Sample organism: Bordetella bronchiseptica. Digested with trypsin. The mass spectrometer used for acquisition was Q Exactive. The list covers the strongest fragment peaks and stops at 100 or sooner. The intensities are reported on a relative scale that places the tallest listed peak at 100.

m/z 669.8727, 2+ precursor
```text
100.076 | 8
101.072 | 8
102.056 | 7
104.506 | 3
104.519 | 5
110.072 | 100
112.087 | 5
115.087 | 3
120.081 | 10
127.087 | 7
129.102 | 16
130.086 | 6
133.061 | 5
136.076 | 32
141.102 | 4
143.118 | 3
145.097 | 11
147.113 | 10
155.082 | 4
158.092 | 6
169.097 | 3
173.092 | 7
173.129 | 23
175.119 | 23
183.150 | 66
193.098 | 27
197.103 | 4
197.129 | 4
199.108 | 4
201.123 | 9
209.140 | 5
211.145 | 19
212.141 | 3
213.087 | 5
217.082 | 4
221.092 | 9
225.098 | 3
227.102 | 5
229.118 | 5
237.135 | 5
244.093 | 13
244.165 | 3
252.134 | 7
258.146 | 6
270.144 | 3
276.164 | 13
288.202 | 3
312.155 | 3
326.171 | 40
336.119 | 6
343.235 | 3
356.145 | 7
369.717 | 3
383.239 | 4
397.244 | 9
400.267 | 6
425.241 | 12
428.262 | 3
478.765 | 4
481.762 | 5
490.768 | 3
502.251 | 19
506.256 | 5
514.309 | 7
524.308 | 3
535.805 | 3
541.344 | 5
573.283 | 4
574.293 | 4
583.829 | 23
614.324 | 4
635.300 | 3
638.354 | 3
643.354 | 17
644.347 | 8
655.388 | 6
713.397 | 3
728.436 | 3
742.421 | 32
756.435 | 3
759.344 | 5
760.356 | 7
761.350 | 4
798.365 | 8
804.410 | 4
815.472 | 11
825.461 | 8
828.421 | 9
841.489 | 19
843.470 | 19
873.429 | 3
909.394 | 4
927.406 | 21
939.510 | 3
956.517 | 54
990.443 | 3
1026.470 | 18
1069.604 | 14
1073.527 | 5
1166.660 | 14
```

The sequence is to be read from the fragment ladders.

The neutral mass calculated from the precursor m/z 669.8727 and charge 2+ is 1337.731 Da.

y series read C-terminus first; origin at water plus a proton (19.018):
y1 147.113: +128.095 = K
y3 400.267: +253.154 = a gap that fits P + R (order open)
y4 514.309: +114.042 = N
y5 643.354: +129.045 = E
y6 742.421: +99.067 = V
y7 841.489: +99.068 = V
y8 956.517: +115.028 = D
y9 1069.604: +113.087 = L/I
y10 1166.660: +97.056 = P
Intact peptide (MH+) less the final y ion: 172.08 = a gap that fits A + T (order open)

b ions read from the N-terminal end; the starting point is a proton (1.007):
b2 173.092: +172.085 = a gap that fits A + T (order open)
b3 270.144: +97.052 = P

Combined: <172.085>PLDVVEN<253.154>K. These steps give only the mass of each gap. Each L may be isoleucine.

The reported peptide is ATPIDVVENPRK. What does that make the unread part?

AT weighs 172.085, for the gap of 172.085.
PR weighs 253.154, for the gap of 253.154.
The peptide's calculated mass is 1337.730 Da.

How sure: 0.99
Peak annotations: {"102.056": "E immonium", "112.087": "R-NH3 immonium", "129.102": "y1-H2O", "130.086": "y1-NH3", "145.097": "a2", "147.113": "y1", "155.082": "b2-H2O", "173.092": "b2", "252.134": "b3-H2O", "270.144": "b3", "326.171": "internal PID", "383.239": "y3-NH3", "400.267": "y3", "425.241": "internal PIDV", "478.765": "y8++", "514.309": "y4", "524.308": "internal PIDVV", "583.829": "y10++", "643.354": "y5", "742.421": "y6", "841.489": "y7", "956.517": "y8", "1069.604": "y9", "1166.660": "y10"}